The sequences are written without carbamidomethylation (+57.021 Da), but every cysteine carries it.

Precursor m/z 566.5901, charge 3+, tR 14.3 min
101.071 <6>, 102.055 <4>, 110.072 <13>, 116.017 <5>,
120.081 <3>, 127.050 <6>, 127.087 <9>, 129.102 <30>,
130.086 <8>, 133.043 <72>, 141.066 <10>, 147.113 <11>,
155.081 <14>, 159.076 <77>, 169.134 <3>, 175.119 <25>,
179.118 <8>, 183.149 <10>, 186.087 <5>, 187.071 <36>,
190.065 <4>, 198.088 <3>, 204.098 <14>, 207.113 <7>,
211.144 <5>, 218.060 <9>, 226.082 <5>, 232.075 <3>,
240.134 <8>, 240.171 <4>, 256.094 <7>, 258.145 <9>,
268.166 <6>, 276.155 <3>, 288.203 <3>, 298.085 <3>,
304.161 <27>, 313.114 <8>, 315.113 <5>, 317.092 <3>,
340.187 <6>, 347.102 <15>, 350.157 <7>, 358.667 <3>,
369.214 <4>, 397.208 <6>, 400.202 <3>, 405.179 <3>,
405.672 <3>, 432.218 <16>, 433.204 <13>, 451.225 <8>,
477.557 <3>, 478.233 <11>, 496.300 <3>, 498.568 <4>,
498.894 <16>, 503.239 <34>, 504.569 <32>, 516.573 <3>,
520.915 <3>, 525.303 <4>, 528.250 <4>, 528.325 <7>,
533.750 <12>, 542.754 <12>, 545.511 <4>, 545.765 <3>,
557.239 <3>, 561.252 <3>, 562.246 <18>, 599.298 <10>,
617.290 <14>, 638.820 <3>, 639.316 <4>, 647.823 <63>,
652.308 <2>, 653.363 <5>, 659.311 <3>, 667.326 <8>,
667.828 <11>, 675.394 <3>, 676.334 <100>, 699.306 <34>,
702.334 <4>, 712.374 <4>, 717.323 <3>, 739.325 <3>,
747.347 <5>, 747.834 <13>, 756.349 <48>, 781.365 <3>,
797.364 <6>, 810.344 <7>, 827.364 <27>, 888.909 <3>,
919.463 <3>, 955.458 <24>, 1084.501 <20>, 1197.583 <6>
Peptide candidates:
* DACGPLEKQHEEER: 99%
Formula: C68H108N22O27S
Calculated mass: 1696.7475 Da
Precursor mass error: +0.6 ppm
Explained intensity: 73%
Bonds covered: 13 of 13
Residues the ladder does not order: none
Labelled peaks: imm. Q = 101.071, imm. E = 102.055, imm. H = 110.072, GP-CO internal = 127.087, imm. C(cam) = 133.043, GP internal = 155.081, a2 = 159.076, y1 = 175.119, PL-CO internal = 183.149, b2 = 187.071, CG-CO internal = 190.065, PL internal = 211.144, CG internal = 218.060, AC internal = 232.075, EK-H2O internal = 240.134, EK internal = 258.145, GPL internal = 268.166, y2 = 304.161, CGP internal = 315.113, PLE internal = 340.187, b3 = 347.102, y5++ = 350.157, GPLE internal = 397.208, y6-H2O++ = 405.179, y6-NH3++ = 405.672, y3 = 433.204, y11+++ = 451.225, y7++ = 478.233, y12+++ = 504.569, y13+++ = 528.250, y8-H2O++ = 533.750, y8++ = 542.754, y4 = 562.246, y9++ = 599.298, y10-H2O++ = 638.820, y10-NH3++ = 639.316, y10++ = 647.823, y11-H2O++ = 667.326, y11-H2O++ isotope = 667.828, y11++ = 676.334, y5 = 699.306, y12-H2O++ = 747.347, y12-NH3++ = 747.834, y12++ = 756.349, y6-NH3 = 810.344, y6 = 827.364, y7 = 955.458, y8 = 1084.501, y9 = 1197.583

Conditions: Protein cleavage by trypsin. MS/MS acquired on Q Exactive HF-X.